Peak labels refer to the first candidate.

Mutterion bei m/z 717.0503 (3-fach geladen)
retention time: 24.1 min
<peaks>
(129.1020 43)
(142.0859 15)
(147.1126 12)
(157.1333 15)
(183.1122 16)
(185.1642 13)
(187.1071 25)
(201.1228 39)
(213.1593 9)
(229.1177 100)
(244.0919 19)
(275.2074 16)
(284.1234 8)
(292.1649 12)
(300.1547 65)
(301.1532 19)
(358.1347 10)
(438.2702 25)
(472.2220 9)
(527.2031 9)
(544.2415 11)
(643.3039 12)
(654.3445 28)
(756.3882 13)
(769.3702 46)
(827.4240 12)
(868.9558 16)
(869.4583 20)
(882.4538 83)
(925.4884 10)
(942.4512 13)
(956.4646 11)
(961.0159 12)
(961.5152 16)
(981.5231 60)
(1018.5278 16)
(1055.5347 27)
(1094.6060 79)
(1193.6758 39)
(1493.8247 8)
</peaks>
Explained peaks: y1 (147.1126) | y2 (275.2074) | y3 (438.2702) | y5 (654.3445) | y6 (769.3702) | y7 (882.4538) | y8 (981.5231) | y9 (1094.6060) | y10 (1193.6758) | y12 (1493.8247) | y14^2 (868.9558) | y15^2 (925.4884) | y16^2 (961.0159) | y17^2 (1018.5278) | b2 (229.1177) | b3 (300.1547) | b8 (956.4646) | b9 (1055.5347) | y1-H2O (129.1020) | a2 (201.1228) | VL-CO internal (185.1642) | VL internal (213.1593) | NE internal (244.0919) | YK internal (292.1649) | NEN internal (358.1347) | y14^2 M+1 (869.4583) | y16^2 M+1 (961.5152)
Hits: {"IDALNENK(+58.01)VLVLDTDYKK": 0.70}
Observed mass: 2148.129 Da

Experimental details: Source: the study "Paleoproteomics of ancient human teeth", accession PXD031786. Organism(s): Homo sapiens. Recorded for this sample: material: ancient tooth. The protein sample was treated with trypsin for digestion. Data were collected on Orbitrap Exploris 480.